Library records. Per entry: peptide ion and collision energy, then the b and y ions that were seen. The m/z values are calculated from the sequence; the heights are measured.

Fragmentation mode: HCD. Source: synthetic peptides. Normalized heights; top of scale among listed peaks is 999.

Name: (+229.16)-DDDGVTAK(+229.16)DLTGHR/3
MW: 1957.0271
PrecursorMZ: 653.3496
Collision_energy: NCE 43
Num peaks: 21
175.119 999 y1
312.178 60 y2
345.197 170 b1
369.199 60 y3
460.224 190 b2
470.247 70 y4
563.830 20 y8²⁺
575.251 350 b3
583.331 290 y5
614.354 90 y9²⁺
630.845 30 b8²⁺
632.273 140 b4
688.359 190 b9²⁺
692.399 70 y11²⁺
698.358 60 y6
731.341 90 b5
744.901 30 b10²⁺
749.912 20 y12²⁺
795.425 40 b11²⁺
832.389 40 b6
892.465 30 b13²⁺

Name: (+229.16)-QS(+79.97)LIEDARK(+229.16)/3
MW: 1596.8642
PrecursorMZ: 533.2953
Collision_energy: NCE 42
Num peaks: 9
266.692 10 y2²⁺
302.211 999 y3²⁺
358.229 90 b1
359.724 70 y4²⁺
376.276 160 y1
424.245 20 y5²⁺
480.787 10 y6²⁺
537.329 30 y7²⁺
603.414 10 y3

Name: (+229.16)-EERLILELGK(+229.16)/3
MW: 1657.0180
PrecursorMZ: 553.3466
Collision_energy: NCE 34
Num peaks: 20
217.152 20 y2²⁺
273.694 70 y3²⁺
322.682 320 b3²⁺
359.213 180 b1
376.276 140 y1
379.224 120 b4²⁺
433.297 859 y2
435.766 200 b5²⁺
488.255 100 b2
492.308 220 b6²⁺
546.381 759 y3
556.829 999 b7²⁺
585.892 170 y8²⁺
613.371 240 b8²⁺
644.357 20 b3
650.414 310 y9²⁺
675.424 340 y4
788.508 180 y5
1014.676 40 y7
1112.651 30 b7

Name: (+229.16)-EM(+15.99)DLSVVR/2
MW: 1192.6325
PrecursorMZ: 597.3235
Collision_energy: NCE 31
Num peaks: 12
175.119 609 y1
274.187 10 y2
359.213 150 b1
460.288 30 y4
573.372 999 y5
621.275 440 b3
688.399 60 y6
734.359 60 b4
821.391 140 b5
835.434 30 y7
920.460 240 b6
1019.528 200 b7

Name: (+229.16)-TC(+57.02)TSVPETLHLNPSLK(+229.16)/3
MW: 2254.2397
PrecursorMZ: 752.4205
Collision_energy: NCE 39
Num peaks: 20
331.218 40 b1
337.226 20 y4²⁺
376.276 330 y1
489.360 140 y2
491.249 30 b2
519.319 80 y7²⁺
576.392 130 y3
592.296 50 b3
673.445 959 y4
678.345 180 b10²⁺
679.328 300 b4
734.887 70 b11²⁺
778.397 999 b5
787.488 490 y5
791.908 80 b12²⁺
900.572 230 y6
1004.492 160 b7
1037.630 40 y7
1105.540 250 b8
1218.624 330 b9

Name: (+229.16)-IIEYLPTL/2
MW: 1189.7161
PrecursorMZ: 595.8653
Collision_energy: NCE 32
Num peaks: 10
132.102 30 y1
233.150 190 y2
330.202 729 y3
343.254 110 b1
443.286 20 y4
456.338 70 b2
585.381 360 b3
748.444 999 b4
861.528 949 b5
1059.629 20 b7

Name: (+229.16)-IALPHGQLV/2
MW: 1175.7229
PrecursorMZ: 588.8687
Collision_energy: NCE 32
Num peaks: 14
118.086 10 y1
231.170 50 y2
343.254 30 b1
381.247 190 b5²⁺
409.758 300 b6²⁺
414.291 70 b2
473.787 999 b7²⁺
527.375 300 b3
530.329 310 b8²⁺
553.309 10 y5
624.428 30 b4
650.362 30 y6
761.487 70 b5
818.509 30 b6

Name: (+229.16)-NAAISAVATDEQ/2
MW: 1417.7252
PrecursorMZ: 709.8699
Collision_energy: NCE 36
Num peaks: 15
147.076 599 y1
276.119 90 y2
344.213 100 b1
391.146 30 y3
415.250 190 b2
486.287 599 b3
492.194 50 y4
599.371 490 b4
686.403 490 b5
757.441 999 b6
856.509 559 b7
927.546 250 b8
1028.594 40 b9
1143.621 100 b10
1272.663 20 b11

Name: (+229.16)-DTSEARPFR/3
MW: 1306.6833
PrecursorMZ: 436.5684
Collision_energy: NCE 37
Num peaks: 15
175.119 350 y1
210.124 120 y3²⁺
322.187 60 y2
323.693 999 y5²⁺
345.197 190 b1
388.214 30 y6²⁺
419.240 869 y3
431.730 40 y7²⁺
445.232 90 b6²⁺
446.245 230 b2
482.254 360 y8²⁺
533.277 380 b3
567.293 70 b8²⁺
662.319 549 b4
733.357 130 b5

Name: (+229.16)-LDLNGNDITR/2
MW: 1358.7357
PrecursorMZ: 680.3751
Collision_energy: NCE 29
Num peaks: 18
175.119 330 y1
276.167 50 y2
343.254 210 b1
389.251 739 y3
458.281 669 b2
504.278 30 y4
571.365 150 b3
618.321 20 y5
675.342 80 y6
685.408 130 b4
742.430 60 b5
789.385 120 y7
856.473 70 b6
902.469 609 y8
971.500 999 b7
1017.496 360 y9
1084.584 190 b8
1185.631 190 b9

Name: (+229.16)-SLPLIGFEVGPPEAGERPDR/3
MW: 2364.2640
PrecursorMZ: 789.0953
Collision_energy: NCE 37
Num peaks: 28
175.119 999 y1
272.154 222 y4²⁺
317.202 444 b1
387.199 278 y3
400.704 333 y7²⁺
430.286 721 b2
513.752 111 y9²⁺
527.339 55 b3
562.278 389 y10²⁺
590.789 444 y11²⁺
640.323 278 y12²⁺
640.423 833 b4
704.844 55 y13²⁺
753.507 555 b5
800.401 55 y7
806.889 166 y15²⁺
810.529 777 b6
863.431 111 y16²⁺
957.597 222 b7
968.500 444 y18²⁺
990.044 55 b17²⁺
1025.042 111 y19²⁺
1086.640 444 b8
1096.083 222 b19²⁺
1123.549 111 y10
1180.571 111 y11
1185.708 111 b9
1242.729 166 b10

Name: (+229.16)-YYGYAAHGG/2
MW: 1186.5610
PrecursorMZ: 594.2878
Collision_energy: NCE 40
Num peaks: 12
133.061 10 y2
270.120 649 y3
341.157 60 y4
393.234 390 b1
412.194 20 y5
556.297 220 b2
556.772 10 b8²⁺
613.318 619 b3
776.382 999 b4
795.342 10 y8
847.419 979 b5
918.456 410 b6